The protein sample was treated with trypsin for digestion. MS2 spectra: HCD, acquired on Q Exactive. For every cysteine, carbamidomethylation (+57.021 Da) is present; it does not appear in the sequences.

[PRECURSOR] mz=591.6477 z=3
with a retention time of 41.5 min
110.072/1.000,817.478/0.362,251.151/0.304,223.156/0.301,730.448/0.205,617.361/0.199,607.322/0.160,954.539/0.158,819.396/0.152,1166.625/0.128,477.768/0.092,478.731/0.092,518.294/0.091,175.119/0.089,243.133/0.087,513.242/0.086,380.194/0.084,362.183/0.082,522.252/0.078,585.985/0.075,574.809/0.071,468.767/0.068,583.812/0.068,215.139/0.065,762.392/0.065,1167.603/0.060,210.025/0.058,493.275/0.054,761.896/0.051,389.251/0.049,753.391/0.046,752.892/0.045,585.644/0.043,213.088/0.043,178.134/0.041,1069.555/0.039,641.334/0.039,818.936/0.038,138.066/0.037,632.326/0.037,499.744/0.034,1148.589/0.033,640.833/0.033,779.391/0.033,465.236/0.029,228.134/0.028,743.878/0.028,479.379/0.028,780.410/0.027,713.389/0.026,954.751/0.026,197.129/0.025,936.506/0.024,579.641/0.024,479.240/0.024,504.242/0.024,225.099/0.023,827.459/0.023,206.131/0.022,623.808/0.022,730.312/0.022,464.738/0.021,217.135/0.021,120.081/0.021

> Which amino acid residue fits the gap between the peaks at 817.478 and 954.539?
The gap is 137.061, which matches histidine (H), residue mass 137.059.

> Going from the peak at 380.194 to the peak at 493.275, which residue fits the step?
The separation is 113.081, consistent with leucine or isoleucine (L/I) at residue mass 113.084.

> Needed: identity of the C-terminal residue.
That is arginine (R).

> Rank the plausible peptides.
HLEINPDHSIVETLR
Confidence: 99%

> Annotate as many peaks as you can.
110.07: H immonium, 175.12: y1+, 197.13: int(TL-H2O), 213.09: int(PD), 215.14: int(TL), 223.16: a2+, 225.10: int(HS), 228.13: int(IN), 243.13: int(LE), 251.15: b2+, 362.18: b3-H2O+, 380.19: b3+, 389.25: y3+, 468.77: y8-H2O++, 477.77: y8++, 478.73: b8++, 493.28: b4+, 513.24: b9-H2O++, 518.29: y4+, 522.25: b9++, 574.81: y10-H2O++, 583.81: y10++, 585.64: p-H2O+++, 607.32: b5+, 617.36: y5+, 632.33: y11-NH3++, 640.83: y11++, 641.33: y11++ isotope, 730.45: y6+, 752.89: y13-H2O++, 753.39: y13-NH3++, 761.90: y13++, 762.39: y13++ isotope, 817.48: y7+, 819.40: b7+, 954.54: y8+, 1069.56: y9+, 1166.63: y10+